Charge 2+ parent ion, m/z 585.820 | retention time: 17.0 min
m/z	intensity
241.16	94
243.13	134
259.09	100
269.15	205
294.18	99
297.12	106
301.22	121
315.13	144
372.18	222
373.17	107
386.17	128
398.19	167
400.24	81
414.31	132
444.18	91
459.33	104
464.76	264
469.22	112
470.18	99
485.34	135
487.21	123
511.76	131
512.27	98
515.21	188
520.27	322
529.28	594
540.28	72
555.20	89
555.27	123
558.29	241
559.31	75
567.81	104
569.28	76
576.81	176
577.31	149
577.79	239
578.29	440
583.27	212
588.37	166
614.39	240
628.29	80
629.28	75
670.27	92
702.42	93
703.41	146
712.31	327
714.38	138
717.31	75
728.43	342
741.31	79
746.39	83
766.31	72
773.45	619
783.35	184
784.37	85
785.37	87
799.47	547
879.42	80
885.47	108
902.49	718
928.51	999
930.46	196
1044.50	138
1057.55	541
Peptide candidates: unassigned
Observed mass: 1169.625 Da

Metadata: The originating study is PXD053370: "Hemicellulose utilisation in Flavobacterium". Source species: Flavobacterium sp. F52. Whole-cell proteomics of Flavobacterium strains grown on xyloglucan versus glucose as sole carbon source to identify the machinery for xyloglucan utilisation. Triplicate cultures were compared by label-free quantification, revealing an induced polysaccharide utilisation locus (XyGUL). Experimental condition: strain: DSM2064 (UW101); material: whole cells; medium: minimal A medium with xyloglucan. Protease for the digest: trypsin. Spectra from Orbitrap Fusion.